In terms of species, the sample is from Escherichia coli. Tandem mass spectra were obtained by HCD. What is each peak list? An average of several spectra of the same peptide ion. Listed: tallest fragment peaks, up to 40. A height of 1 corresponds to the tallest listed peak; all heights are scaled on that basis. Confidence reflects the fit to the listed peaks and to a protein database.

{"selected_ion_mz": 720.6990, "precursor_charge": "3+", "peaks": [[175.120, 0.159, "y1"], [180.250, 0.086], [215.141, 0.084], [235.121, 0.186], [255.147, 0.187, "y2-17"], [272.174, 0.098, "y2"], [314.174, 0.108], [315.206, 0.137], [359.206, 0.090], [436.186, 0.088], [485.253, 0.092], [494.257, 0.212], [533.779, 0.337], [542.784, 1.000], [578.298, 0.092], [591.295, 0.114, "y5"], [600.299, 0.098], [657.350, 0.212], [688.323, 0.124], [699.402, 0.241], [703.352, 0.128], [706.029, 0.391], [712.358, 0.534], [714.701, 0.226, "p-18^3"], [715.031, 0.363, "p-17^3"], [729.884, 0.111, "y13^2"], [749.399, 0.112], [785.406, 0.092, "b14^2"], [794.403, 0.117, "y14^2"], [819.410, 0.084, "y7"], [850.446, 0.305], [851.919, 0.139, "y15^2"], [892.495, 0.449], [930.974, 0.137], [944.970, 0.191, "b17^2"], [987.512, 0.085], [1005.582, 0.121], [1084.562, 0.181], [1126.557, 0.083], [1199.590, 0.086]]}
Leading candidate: TSLRDENGQAIRVETSMPR
Estimated confidence: 0.90
Chemical formula: C87H150N30O32S | Calculated monoisotopic mass: 2159.0753 Da | Protein match: N-ethylmaleimide reductase (nemA, P77258) | Residues: 132-150 | Order taken from the database: T1-R4, N7-R12, V13-E14, T15-M17